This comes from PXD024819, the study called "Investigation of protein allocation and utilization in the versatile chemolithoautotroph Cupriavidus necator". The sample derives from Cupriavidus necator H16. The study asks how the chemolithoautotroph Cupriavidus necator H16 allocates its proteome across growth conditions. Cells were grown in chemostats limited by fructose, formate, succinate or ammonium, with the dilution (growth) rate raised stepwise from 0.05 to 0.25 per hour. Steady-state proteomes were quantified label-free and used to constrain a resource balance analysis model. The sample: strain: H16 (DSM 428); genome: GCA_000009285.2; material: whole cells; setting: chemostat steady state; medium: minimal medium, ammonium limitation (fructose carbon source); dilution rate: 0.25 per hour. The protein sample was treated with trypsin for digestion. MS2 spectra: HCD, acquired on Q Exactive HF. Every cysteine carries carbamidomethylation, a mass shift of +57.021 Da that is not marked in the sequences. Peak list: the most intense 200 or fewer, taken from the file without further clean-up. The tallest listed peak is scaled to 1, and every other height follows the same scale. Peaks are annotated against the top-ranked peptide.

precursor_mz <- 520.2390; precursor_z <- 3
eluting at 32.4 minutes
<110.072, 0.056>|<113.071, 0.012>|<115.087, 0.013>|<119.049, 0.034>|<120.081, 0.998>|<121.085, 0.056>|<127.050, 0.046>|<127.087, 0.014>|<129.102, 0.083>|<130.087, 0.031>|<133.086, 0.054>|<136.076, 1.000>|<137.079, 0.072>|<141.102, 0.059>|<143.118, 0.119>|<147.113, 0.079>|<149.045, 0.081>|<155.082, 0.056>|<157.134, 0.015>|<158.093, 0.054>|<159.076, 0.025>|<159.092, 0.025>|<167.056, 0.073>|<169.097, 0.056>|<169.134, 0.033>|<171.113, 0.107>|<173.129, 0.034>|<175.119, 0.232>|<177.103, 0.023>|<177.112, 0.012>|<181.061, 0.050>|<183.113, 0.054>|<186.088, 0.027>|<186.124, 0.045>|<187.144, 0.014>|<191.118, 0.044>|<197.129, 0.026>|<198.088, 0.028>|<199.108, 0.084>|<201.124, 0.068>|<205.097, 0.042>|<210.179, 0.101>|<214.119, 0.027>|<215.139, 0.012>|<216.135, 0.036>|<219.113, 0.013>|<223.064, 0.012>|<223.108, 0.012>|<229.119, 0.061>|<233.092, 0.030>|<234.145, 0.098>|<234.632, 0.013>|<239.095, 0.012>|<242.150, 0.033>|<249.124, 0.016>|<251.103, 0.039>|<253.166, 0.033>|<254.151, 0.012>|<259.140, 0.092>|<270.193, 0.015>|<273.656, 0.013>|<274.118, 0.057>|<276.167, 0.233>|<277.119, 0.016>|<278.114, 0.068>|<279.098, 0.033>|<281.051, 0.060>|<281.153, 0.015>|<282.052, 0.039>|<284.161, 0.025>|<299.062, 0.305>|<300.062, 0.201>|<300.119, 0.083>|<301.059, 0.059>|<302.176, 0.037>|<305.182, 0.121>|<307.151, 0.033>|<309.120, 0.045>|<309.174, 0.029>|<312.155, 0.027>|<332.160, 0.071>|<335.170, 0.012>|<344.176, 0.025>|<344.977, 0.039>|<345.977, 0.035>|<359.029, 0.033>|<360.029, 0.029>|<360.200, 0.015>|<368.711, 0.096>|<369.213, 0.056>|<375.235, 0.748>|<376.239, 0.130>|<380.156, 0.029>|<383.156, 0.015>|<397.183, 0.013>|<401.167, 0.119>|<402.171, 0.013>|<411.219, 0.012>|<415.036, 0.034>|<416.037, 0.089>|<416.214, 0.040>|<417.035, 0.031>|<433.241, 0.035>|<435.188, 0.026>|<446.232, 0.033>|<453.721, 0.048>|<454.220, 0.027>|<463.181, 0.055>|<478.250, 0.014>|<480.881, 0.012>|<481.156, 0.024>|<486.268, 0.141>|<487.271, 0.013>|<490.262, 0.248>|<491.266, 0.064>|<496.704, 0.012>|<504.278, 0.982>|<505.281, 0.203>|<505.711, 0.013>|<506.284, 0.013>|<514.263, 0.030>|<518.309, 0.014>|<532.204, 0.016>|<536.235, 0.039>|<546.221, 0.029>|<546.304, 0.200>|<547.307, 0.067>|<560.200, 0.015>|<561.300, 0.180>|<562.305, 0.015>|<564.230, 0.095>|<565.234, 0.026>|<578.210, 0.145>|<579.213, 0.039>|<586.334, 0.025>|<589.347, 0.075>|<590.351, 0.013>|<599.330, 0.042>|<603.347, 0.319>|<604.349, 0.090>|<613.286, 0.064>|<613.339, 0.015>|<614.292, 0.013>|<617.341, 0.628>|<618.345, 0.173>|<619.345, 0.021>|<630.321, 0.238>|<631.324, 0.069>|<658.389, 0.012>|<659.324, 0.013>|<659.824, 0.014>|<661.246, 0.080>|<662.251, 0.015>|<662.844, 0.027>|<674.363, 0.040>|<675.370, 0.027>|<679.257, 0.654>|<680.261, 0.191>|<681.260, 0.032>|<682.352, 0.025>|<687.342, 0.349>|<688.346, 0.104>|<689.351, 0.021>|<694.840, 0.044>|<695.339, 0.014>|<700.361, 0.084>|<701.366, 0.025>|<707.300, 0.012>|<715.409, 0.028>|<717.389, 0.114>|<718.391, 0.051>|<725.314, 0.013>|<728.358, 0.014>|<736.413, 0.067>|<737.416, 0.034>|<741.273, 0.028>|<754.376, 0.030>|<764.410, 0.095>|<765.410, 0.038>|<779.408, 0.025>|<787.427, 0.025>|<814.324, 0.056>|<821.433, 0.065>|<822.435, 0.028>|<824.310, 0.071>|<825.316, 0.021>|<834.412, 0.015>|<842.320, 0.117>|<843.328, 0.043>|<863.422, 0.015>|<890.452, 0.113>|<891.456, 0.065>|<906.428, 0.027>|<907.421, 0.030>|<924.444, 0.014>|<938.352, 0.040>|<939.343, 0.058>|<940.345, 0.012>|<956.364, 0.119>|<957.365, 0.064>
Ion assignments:
* 136.076 = imm Y
* 504.278 = y4
* 375.235 = y3
* 679.257 = b6
* 603.347 = y5
* 276.167 = y2
* 175.119 = y1
* 505.281 = y4 M+1
* 680.261 = b6 M+1
* 578.210 = int. PSDYD
* 486.268 = y4-H2O
* 376.239 = y3 M+1
* 956.364 = b8
* 401.167 = b4
* 842.320 = b7
* 717.389 = y6
* 171.113 = a2
* 564.230 = b5
* 259.140 = y2-NH3
* 604.349 = y5 M+1
* 700.361 = y6-NH3
* 199.108 = b2
* 300.119 = int. PSD
* 661.246 = b6-H2O
* 137.079 = imm Y M+1
* 824.310 = b7-H2O
* 201.124 = int. VT
* 278.114 = int. YN
* 957.365 = b8 M+1
* 229.119 = int. VE
* 939.343 = b8-NH3
* 814.324 = a7
* 463.181 = int. PSDY
* 183.113 = int. VT-H2O
* 158.093 = y1-NH3
* 718.391 = y6 M+1
* 186.124 = int. NV-CO
* 843.328 = b7 M+1
* 938.352 = b8-H2O
* 536.235 = a5
* 251.103 = int. DY-CO
* 579.213 = int. PSDYD M+1
* 302.176 = y5++
* 173.129 = int. VT-CO
* 279.098 = int. DY
* 681.260 = b6 M+2
* 546.221 = b5-H2O
* 741.273 = int. PSDYDY
* 214.119 = int. NV
* 565.234 = b5 M+1
* 701.366 = y6-NH3 M+1
* 481.156 = int. SDYD
* 825.316 = b7-H2O M+1
* 662.251 = b6-H2O M+1
* 383.156 = b4-H2O
* 863.422 = y7-NH3
* 506.284 = y4 M+2
* 487.271 = y4-H2O M+1
* 402.171 = b4 M+1
* 940.345 = b8-NH3 M+1
ID: TPSDYDYNVEVTR [99%]
Chemical formula: C67H99N17O26
Theoretical neutral mass: 1557.6947 Da
Bonds covered: 10 of 12
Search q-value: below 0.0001
Source protein: Fructose-bisphosphate aldolase, chromosomal (cbbAC, Q59100)
Position in protein: 114-126
Order taken from the database: T1-P2, S3-D4